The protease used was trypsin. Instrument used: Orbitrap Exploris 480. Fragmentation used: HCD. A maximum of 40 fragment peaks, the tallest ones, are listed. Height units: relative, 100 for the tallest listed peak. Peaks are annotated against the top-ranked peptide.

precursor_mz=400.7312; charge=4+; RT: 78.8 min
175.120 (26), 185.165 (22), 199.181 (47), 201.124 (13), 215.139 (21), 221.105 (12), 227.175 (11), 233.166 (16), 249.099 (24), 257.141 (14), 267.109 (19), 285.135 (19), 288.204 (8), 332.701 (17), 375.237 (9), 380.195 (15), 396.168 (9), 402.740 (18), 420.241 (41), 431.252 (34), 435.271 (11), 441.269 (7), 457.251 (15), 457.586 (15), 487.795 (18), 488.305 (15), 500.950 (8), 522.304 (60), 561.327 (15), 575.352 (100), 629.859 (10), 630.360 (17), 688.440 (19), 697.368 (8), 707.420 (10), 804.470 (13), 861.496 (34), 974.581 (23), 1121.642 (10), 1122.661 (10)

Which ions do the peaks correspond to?
175.120 (y1 +R), 288.204 (y2 +L), 435.271 (y3 +F), 522.304 (y4 +S), 707.420 (y5 +K(cam)), 804.470 (y6 +P), 402.740 (y6++), 861.496 (y7 +G), 431.252 (y7++), 974.581 (y8 +L), 487.795 (y8++), 1121.642 (y9 +F), 561.327 (y9++), 629.859 (y10++ +H), 420.241 (y10+++), 500.950 (y12+++ +LE), 185.165 (a2), 249.099 (int. EH-H2O), 257.141 (int. HF-CO), 267.109 (int. EH), 285.135 (int. HF), 380.195 (int. LEH), 630.360 (int. PK(cam)SFL)

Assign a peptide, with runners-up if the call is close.
VLEHFLGPK(cam)SFLR (0.90)

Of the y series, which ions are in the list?
y1, y2, y3, y4, y5, y6, y7, y8, y9, y10 and y12.

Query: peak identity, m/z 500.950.
The signal at m/z 500.950 corresponds to y12+++, namely the last 12 residues (LEHFLGPKSFLR), charge 3+.

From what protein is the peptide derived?
Apolipophorins (A0A8R2AHC4), residues 667 to 679 (not unique: other genes encoding it, 2).

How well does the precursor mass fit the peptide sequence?
Computed m/z 400.7306, giving +1.5 ppm error.